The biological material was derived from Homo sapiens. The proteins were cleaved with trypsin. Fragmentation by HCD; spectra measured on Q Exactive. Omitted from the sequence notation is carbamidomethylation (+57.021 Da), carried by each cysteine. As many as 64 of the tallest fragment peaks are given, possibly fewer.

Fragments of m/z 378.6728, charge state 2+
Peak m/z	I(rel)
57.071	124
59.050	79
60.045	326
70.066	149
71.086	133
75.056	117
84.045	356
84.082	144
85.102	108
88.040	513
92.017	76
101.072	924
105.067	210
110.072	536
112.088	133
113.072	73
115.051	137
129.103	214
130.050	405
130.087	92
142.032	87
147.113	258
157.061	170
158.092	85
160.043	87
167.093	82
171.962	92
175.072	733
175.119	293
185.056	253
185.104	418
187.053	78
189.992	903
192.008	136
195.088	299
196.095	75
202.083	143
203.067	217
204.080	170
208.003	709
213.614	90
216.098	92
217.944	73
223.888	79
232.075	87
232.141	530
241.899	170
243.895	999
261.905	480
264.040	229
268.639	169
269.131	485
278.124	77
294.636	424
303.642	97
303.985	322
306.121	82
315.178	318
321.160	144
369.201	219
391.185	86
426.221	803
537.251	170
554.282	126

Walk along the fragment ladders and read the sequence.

The precursor sits at m/z 378.6728 with charge 2+, so the neutral mass is 755.331 Da.

y ladder, read from the C-terminal end, beginning with water plus a proton (19.018):
y1 175.119: +156.101 = R
y2 232.141: +57.022 = G
y3 369.201: +137.060 = H
y4 426.221: +57.020 = G
y5 554.282: +128.061 = Q
Intact peptide (MH+) less the final y ion: 202.06 = possibly D + S (order not shown)

These singly charged ions give only part of the sequence: (202.06 Da)QGHGR.

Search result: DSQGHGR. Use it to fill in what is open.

Gap 202.06 -> DS (202.059)
Peptide mass: 755.331 Da (calculated).

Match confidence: very strong
Fragment matches: 60.045 immonium S, 84.045 immonium Q-17, 88.040 a1, 101.072 immonium Q, 110.072 immonium H, 112.088 immonium R-17, 158.092 y1-17, 175.072 a2, 175.119 y1, 185.056 b2-18, 203.067 b2, 213.614 y4^2+, 232.141 y2, 269.131 y5-17^2+, 321.160 y6^2+, 369.201 y3, 426.221 y4, 537.251 y5-17, 554.282 y5